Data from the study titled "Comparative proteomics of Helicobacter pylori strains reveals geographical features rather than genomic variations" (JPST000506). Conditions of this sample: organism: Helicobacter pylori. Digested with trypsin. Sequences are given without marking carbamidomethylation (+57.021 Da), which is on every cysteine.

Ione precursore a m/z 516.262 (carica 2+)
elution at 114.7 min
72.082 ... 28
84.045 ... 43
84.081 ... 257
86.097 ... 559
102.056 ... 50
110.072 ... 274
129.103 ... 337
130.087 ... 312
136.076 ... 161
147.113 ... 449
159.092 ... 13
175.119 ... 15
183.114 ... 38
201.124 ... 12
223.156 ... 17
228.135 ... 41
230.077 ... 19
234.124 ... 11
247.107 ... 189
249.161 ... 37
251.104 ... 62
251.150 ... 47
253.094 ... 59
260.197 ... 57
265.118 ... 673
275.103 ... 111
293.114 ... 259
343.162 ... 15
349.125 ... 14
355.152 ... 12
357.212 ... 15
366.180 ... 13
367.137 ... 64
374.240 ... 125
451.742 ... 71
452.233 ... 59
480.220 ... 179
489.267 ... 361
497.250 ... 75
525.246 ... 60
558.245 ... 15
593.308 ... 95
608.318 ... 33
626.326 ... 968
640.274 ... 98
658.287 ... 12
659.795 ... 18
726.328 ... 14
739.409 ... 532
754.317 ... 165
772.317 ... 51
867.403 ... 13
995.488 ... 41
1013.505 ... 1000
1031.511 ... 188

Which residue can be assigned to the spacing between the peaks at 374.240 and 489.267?
That is a gap of 115.027, so it matches aspartate (D) (residue mass 115.027).

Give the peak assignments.
626.33 [y5]; 265.12 [a2]; 86.10 [imm(L/I)]; 739.41 [y6]; 147.11 [y1]; 489.27 [y4]; 129.10 [y1-H2O]; 130.09 [y1-NH3]; 110.07 [imm(H)]; 293.11 [b2]; 84.08 [imm(K-NH3)]; 1031.51 [parent]; 480.22 [internal-LHDN]; 754.32 [b6-H2O]; 136.08 [imm(Y)]; 374.24 [y3]; 275.10 [b2-H2O]; 640.27 [b5-H2O]; 451.74 [y7²⁺]; 367.14 [internal-HDN]; 525.25 [b4-H2O]; 253.09 [internal-HD]; 260.20 [y2]; 102.06 [a1]; 251.15 [internal-LH]; 84.05 [imm(E-H2O)]; 228.14 [internal-NI]; 608.32 [y5-H2O]; 230.08 [internal-DN]; 223.16 [internal-LH-CO]; 357.21 [y3-NH3]; 343.16 [internal-DNI]; 867.40 [b7-H2O]; 366.18 [internal-LHD]; 658.29 [b5]

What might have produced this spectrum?
EYLHDNIK
Confidence: 0.99

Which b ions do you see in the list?
b2 and b5.

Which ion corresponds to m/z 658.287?
Peak m/z 658.287 -> b5: the first 5 residues (EYLHD), charge 1+.